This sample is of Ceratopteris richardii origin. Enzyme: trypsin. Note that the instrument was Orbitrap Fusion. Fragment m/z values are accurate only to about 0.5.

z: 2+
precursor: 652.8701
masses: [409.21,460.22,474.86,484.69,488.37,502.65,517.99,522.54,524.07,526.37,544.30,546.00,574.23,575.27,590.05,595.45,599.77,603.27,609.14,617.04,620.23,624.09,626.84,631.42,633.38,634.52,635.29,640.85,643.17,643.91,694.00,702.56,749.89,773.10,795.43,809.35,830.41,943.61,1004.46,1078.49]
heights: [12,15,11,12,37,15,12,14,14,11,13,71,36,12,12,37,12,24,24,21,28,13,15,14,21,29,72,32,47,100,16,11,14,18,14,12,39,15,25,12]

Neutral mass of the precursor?
1303.726 Da, i.e. (m/z − 1.00728) × 2.

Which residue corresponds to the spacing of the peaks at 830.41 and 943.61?
It works out to 113.20, which fits leucine or isoleucine (L/I) (residue mass 113.08).

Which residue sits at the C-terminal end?
Arginine [R].

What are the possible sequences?
LTFLQQGGTIAR
Match probability: 99%

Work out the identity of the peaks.
643.91	parent-H2O++
546.00	y10++
830.41	y8
574.23	y6
603.27	b5
460.22	y4
943.61	y9

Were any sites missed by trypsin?
None.

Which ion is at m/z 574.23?
You are looking at y6 at m/z 574.23, which corresponds to the last 6 residues (GGTIAR), charge 1+.

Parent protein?
Cytochrome b561 domain-containing protein (KP509_27G066100, A0A8T2RIM0), residues 186 to 197.

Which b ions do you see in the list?
b5.